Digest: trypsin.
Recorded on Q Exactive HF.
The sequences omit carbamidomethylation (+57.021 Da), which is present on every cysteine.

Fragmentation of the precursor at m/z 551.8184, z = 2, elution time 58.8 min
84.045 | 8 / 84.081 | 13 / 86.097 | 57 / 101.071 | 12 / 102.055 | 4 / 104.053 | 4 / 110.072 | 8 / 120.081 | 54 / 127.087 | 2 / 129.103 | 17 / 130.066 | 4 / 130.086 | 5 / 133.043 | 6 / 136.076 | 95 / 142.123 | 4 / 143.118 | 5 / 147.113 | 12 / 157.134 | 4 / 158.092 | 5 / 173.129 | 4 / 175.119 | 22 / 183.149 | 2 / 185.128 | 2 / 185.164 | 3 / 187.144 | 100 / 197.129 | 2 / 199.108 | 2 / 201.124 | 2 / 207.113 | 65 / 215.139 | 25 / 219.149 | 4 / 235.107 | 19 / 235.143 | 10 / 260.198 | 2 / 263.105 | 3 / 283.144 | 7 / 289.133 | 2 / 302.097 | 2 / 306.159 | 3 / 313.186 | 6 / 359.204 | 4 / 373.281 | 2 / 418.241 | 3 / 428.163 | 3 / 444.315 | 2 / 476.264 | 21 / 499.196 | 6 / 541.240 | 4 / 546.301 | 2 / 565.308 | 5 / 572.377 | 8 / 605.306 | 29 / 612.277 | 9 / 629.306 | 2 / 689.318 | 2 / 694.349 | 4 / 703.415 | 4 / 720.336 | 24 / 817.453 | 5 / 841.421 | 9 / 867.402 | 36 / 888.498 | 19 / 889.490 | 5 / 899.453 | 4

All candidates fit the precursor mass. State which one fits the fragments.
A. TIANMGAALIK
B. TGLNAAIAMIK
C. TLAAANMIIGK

A: TIANMGAALIK. Totals of matched b and y ions: 9 for A, 2 for B and 4 for C.

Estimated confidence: 99%
Annotated peaks: K-NH3 immonium 84.08; L/I immonium 86.10; M immonium 104.05; y_1-H2O 129.10; y_1-NH3 130.09; y_1 147.11; a_2 187.14; b_2-H2O 197.13; b_2 215.14; y_2 260.20; int. GAAL 313.19; y_3 373.28; y_4 444.32; y_6 572.38; y_7 703.42; y_8 817.45; y_9 888.50